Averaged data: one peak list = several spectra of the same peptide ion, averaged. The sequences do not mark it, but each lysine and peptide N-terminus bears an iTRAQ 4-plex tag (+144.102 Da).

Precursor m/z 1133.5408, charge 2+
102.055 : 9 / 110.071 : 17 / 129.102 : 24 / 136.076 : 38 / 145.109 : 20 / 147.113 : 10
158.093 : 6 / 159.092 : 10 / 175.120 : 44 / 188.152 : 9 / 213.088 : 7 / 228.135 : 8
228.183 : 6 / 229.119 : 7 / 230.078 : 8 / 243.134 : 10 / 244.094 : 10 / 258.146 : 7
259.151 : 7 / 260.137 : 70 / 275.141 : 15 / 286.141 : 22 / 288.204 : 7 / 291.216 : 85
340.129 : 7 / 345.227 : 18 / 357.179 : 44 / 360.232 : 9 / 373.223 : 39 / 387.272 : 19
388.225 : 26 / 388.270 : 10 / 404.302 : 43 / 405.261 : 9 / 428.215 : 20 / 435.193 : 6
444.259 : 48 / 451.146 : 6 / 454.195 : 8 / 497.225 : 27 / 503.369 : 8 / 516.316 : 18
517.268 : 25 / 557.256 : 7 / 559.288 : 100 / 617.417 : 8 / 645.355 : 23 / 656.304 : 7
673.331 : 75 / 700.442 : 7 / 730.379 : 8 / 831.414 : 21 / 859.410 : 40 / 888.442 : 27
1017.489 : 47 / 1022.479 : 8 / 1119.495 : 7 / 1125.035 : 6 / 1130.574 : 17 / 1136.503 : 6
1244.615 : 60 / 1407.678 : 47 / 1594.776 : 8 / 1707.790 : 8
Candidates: {"DLADNWYNIENEEEVLR": "99%"}
Elemental formula: C96[13C]3H148N25[15N]O35; Matched intensity: 68%; Backbone bonds with an ion: 15 of 16; Order taken from the database: N11-E12
Marked peaks: 559.288 [b4], 673.331 [b5], 260.137 [b1], 1244.615 [y10], 444.259 [b3], 1407.678 [y11], 1017.489 [y8], 357.179 [NIE internal], 175.120 [y1], 859.410 [b6], 373.223 [b2], 136.076 [immonium Y], 888.442 [y7], 645.355 [y5], 831.414 [a6], 145.109 [tag ion], 387.272 [y3], 516.316 [y4], 345.227 [a2], 1130.574 [y9], 159.092 [immonium W], 243.134 [IE internal], 244.094 [EN internal], 388.270 [y3 isotope], 102.055 [immonium E], 230.078 [DN internal], 228.135 [NI internal], 1022.479 [b7], 1707.790 [y13], 1119.495 [b8-NH3], 288.204 [y2], 229.119 [EV internal], 656.304 [b5-NH3], 1125.035 [p-NH3++], 158.093 [y1-NH3]

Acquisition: This one is from Plasmodium falciparum. Tandem mass spectra were obtained by HCD.